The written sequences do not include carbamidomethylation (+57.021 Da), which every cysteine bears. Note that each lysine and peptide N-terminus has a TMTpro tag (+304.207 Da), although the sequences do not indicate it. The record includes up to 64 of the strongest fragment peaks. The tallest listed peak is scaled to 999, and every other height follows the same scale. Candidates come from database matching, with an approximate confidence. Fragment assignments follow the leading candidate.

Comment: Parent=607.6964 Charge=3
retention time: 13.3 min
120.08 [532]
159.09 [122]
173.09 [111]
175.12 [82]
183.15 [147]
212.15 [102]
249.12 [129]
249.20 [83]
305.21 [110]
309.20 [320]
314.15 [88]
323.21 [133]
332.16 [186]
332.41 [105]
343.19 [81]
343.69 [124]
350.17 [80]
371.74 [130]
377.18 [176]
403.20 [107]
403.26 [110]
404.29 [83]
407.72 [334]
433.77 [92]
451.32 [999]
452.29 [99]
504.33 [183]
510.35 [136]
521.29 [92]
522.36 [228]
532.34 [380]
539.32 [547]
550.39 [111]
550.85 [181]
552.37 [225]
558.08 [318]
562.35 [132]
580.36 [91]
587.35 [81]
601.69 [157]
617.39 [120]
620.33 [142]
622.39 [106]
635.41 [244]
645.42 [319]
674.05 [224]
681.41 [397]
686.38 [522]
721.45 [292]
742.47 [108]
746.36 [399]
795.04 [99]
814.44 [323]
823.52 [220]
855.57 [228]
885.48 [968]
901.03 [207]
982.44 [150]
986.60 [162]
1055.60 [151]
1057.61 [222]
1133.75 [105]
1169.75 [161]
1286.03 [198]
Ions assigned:
451.32,y(1) +K
552.37,y(2) +T
823.52,y(5) +GIT
504.33,y(7)²⁺ +AL
539.32,b(2) +SF
686.38,b(3) +F
814.44,b(4) +Q
885.48,b(5) +A
1055.60,b(7) +LG
635.41,y(3)-H2O
403.26,y(5)-H2O²⁺
601.69,precursor-H2O³⁺
120.08,immonium F
305.21,intact tag
Best hit: SFFQALGITTK
Probability correct: 99%
Modifications: only the fixed ones
Molecular formula: C73[13C]14H139N15[15N]4O22
Monoisotopic mass: 1820.0693 Da
Precursor error: -1.1 ppm
Backbone bonds with an ion: 8 of 10
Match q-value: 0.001
Precursor neutral mass: 1820.067 Da
Order taken from the database: S1-F2, I8-T9

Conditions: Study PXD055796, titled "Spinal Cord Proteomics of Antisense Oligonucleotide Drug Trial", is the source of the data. This one is from Homo sapiens. Sample conditions: run type: fraction series; material: spinal cord tissue; extract: high-pH reversed-phase peptide fraction; fraction: 55. Protease for the digest: trypsin. Acquisition details: instrument Orbitrap Astral, fragmentation HCD.